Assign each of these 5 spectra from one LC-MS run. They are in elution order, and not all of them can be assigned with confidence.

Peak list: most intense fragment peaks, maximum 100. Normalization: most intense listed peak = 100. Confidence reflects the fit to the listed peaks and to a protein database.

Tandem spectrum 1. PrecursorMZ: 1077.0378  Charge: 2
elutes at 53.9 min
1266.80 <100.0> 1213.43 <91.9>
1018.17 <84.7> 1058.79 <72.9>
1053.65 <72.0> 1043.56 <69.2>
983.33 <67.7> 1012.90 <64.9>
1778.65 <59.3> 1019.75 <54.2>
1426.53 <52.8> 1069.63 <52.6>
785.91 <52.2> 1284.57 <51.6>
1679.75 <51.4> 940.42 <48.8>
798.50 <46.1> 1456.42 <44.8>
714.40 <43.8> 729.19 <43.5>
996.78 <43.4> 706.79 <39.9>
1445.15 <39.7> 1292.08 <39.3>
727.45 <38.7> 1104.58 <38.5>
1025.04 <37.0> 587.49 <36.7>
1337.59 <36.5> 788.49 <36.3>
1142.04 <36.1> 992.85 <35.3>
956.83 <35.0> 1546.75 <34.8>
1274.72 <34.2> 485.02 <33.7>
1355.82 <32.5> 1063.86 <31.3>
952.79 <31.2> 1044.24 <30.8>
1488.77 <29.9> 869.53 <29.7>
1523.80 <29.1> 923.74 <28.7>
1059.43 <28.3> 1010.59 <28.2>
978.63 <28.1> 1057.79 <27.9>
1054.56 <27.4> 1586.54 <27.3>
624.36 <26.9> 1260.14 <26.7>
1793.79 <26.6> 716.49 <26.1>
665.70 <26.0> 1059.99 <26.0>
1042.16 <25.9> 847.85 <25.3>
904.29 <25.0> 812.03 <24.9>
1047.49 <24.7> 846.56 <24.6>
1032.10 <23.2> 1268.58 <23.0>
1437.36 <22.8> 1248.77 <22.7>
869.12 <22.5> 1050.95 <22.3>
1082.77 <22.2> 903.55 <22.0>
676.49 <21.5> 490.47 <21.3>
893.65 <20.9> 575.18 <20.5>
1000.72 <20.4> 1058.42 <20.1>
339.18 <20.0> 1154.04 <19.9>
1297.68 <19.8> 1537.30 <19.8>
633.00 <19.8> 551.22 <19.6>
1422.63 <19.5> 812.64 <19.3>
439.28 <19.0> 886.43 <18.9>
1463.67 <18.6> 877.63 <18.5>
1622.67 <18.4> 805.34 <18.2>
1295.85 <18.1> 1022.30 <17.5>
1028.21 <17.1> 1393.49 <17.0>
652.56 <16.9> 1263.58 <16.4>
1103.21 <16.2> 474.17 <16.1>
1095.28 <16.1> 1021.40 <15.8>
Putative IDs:
1. AGVM[Oxidation]VGGGGGGAP[Oxidation]AAAAAAPAAGAAAAK (60%)
Interpreted peaks: y(9) (727.45) | y(10) (798.50) | y(11) (869.53) | y(12) (940.42) | y(16) (1266.80) | y(17) (1337.59) | y(22) (1622.67) | y(22)++ (812.03) | y(23) (1679.75) | y(24) (1778.65) | y(26)++ (1012.90) | b(5) (474.17) | b(16) (1213.43) | b(17) (1284.57) | b(19) (1426.53) | b(20) (1523.80) | b(24) (1793.79)

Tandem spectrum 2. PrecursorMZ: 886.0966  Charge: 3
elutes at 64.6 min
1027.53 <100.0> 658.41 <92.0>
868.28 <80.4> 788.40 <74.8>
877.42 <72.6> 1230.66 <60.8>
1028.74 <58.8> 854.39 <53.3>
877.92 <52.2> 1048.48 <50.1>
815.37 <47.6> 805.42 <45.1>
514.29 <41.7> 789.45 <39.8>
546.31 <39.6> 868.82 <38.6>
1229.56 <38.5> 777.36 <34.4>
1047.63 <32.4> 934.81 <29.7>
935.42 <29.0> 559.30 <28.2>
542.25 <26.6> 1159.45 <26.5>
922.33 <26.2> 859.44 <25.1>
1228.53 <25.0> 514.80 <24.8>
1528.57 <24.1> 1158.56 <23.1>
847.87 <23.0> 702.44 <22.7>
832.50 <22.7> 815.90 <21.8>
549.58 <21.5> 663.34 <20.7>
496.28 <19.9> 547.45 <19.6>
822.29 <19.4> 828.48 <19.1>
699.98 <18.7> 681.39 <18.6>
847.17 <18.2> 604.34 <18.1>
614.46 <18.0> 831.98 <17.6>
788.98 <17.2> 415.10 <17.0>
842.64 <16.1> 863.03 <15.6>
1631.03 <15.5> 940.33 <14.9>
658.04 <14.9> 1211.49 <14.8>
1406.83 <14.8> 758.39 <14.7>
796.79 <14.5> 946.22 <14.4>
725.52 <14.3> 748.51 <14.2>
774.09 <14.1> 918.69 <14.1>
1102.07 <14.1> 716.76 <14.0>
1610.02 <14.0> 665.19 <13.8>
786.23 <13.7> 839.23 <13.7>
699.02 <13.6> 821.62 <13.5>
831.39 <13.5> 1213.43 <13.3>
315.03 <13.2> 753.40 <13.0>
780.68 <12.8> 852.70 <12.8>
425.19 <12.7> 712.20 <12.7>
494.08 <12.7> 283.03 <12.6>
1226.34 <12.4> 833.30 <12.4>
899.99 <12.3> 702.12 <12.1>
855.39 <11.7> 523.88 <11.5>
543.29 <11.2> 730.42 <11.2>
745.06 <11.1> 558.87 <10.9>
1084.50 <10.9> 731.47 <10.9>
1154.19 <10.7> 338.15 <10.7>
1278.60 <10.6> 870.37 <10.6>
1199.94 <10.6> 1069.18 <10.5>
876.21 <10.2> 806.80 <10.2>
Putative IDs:
1. HAVAAAAAP[Oxidation]AAEPANNDAPAAPSLAGMGR (35%)
Interpreted peaks: y(6) (604.34) | y(8) (788.40) | y(9) (859.44) | y(11) (1027.53) | y(11)++ (514.29) | y(17)++ (805.42) | y(18)++ (870.37) | b(8) (663.34) | b(12) (1047.63) | b(15)++ (665.19) | b(18)++ (815.37) | b(21)++ (934.81) | b(9)-H2O (758.39) | y(13) or b(27)++ (1213.43)

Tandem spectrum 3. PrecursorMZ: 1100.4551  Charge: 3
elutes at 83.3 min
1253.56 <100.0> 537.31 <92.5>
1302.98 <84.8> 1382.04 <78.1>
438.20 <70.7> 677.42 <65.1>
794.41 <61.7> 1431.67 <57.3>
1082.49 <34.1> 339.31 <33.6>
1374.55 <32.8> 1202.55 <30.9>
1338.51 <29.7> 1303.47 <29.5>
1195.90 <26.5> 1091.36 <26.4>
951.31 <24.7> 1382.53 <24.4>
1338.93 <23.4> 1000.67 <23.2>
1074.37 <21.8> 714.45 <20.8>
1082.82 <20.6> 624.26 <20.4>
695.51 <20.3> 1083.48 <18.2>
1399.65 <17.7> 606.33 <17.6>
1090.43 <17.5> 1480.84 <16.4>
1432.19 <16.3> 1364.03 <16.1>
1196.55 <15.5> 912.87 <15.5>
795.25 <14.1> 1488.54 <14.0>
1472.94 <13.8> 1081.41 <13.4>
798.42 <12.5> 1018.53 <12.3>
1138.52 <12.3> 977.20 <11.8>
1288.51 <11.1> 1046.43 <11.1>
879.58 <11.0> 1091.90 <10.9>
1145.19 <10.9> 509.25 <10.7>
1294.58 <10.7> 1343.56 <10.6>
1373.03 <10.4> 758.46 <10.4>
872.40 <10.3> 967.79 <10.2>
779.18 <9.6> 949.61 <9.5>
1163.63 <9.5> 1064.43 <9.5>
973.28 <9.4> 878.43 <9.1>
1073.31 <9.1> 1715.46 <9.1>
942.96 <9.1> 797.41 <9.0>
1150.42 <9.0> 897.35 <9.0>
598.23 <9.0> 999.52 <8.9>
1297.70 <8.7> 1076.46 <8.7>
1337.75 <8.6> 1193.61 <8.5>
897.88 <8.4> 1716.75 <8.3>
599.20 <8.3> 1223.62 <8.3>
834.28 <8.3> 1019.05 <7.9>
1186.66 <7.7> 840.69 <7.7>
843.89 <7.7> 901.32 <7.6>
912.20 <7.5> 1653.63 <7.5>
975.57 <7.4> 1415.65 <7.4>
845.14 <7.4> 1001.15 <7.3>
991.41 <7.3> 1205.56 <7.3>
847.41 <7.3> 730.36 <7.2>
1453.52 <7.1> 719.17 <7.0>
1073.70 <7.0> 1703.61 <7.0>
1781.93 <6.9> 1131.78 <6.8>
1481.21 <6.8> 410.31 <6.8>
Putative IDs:
1. [Formyl]-GPVGVVSAVDDDDDEDEEDEEEEEPQKPAK (40%)
Interpreted peaks: y(7) (797.41) | y(14)++ (843.89) | y(15)++ (901.32) | y(18)++ (1081.41) | y(19)++ (1138.52) | y(20)++ (1195.90) | y(21)++ (1253.56) | y(22)++ (1302.98) | y(23)++ (1338.51) | y(24)++ (1382.04) | y(25)++ (1431.67) | y(26)++ (1481.21) | b(4) (339.31) | b(5) (438.20) | b(6) (537.31) | b(7) (624.26) | b(8) (695.51) | b(9) (794.41) | y(24)-H2O++ (1373.03) | b(7)-H2O (606.33) | b(8)-H2O (677.42) | b(16)-H2O++ (798.42) | a(5) (410.31) | a(6) (509.25) | b(9) isotope (795.25)

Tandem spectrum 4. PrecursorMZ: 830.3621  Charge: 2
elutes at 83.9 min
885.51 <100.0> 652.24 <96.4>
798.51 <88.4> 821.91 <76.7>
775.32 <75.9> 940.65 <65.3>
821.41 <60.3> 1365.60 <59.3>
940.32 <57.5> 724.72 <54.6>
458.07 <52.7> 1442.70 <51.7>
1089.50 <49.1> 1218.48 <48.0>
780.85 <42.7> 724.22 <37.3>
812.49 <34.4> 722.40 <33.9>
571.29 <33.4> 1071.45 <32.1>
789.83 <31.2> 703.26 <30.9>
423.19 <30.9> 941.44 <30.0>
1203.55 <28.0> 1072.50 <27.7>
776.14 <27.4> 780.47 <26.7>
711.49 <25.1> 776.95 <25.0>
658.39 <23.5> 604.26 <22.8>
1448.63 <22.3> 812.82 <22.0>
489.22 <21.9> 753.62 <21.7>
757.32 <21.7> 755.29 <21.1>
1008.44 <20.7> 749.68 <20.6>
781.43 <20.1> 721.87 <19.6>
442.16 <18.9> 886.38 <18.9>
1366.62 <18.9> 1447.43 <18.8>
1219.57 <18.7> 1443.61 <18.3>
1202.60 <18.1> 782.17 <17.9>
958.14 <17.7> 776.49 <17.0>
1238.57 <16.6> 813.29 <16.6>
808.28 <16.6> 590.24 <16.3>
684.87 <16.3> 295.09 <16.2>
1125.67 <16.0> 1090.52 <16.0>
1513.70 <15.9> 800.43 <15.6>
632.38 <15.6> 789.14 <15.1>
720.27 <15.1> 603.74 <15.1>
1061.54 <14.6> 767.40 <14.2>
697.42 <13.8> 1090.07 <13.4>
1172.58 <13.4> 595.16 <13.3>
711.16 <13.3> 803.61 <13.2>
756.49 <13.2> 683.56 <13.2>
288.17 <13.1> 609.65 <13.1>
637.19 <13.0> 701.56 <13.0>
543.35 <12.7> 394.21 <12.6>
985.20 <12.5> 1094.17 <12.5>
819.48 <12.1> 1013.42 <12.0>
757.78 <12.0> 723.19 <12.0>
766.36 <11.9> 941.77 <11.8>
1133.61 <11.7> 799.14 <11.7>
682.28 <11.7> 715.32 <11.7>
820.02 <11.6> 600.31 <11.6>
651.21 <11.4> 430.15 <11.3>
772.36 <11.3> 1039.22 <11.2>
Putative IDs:
1. VINN[Deamidated]FMC[Carbamidomethyl]QGGDFTR (80%)
2. VIN[Deamidated]NFMC[Carbamidomethyl]QGGDFTR (15%)
The peaks do not settle the modification site.
Interpreted peaks (best match): y(3) (423.19) | y(5) (595.16) | y(6) (652.24) | y(7) (780.47) | y(8) (940.32) | y(9) (1071.45) | y(10) (1218.48) | y(12) (1447.43) | y(12)++ (724.72) | y(13)++ (780.85) | b(4) (442.16) | b(6) (720.27) | b(8) (1008.44) | b(5)-H2O (571.29) | b(6)-NH3 (703.26) | prec-H2O++ (821.41) | y(9) isotope (1072.50) | y(10) isotope (1219.57)

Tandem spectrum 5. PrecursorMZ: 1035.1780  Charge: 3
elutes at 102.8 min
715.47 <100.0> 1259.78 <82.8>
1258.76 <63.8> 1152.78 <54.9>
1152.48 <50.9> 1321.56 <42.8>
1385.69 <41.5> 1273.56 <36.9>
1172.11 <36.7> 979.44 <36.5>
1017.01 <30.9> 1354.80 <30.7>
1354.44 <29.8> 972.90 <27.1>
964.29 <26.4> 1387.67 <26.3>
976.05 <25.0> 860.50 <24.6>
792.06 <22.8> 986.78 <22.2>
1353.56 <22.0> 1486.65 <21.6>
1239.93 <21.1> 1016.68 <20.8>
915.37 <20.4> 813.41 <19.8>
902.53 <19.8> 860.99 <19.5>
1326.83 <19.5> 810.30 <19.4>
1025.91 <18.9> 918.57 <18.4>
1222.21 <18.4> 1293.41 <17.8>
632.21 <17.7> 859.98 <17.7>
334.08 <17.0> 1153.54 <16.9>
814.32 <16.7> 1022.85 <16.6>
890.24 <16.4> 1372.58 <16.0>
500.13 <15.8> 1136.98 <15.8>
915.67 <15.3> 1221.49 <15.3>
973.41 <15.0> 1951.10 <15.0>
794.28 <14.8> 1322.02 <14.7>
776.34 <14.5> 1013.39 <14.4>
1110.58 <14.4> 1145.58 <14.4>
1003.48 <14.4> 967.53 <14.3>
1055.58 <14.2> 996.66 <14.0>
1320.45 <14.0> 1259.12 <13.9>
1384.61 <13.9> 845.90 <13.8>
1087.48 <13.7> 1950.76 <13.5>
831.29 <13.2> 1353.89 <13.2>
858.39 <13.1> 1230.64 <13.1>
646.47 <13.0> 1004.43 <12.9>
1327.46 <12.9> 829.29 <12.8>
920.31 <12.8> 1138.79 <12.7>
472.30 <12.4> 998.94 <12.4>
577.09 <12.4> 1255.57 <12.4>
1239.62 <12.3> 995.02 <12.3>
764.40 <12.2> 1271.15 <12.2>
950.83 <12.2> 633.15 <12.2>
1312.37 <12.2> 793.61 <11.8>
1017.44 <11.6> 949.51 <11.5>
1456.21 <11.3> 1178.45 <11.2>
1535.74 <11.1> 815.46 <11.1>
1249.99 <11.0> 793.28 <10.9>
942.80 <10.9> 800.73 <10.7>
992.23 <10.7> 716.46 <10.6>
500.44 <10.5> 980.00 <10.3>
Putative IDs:
1. AGGFGAGGGGAAGDAAKPFVC[Carbamidomethyl]SSPPEEILTVVR selected as M+1 (99%)
Modifications: carbamidomethylation on C21; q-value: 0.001; Order taken from the database: A1-G3, G5-A6, G10-A11, G13-D14, P18-F19, P25-E26, E27-I28, L29-R33
Interpreted peaks: y(7) (829.29) | y(9) (1055.58) | y(10) (1152.78) | y(10)++ (577.09) | y(11) (1239.62) | y(12) (1326.83) | y(13) (1486.65) | y(14)++ (793.61) | y(16)++ (915.37) | y(17)++ (979.44) | y(22)++ (1172.11) | y(26)++ (1293.41) | y(27)++ (1321.56) | y(29)++ (1385.69) | y(30)+++ (973.41) | b(9) (632.21) | b(12) (831.29) | b(14) (1003.48) | b(16) (1145.58) | b(17) (1273.56) | b(23) (1950.76) | b(23)++ (976.05) | b(28)++ (1258.76) | b(7)-H2O (500.13) | b(12)-H2O (813.41) | b(17)-H2O or y(25)-H2O++ (1255.57)

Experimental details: The sample comes from Prymnesium parvum. Conditions of this sample: strain: 12B1; material: lyophilized cell pellet; extract: tryptic peptides (urea/SDS lysate). The digest was prepared with trypsin. Instrument: Orbitrap Fusion; fragmentation: CID. Low-resolution MS/MS; allow 0.5 m/z on fragment masses.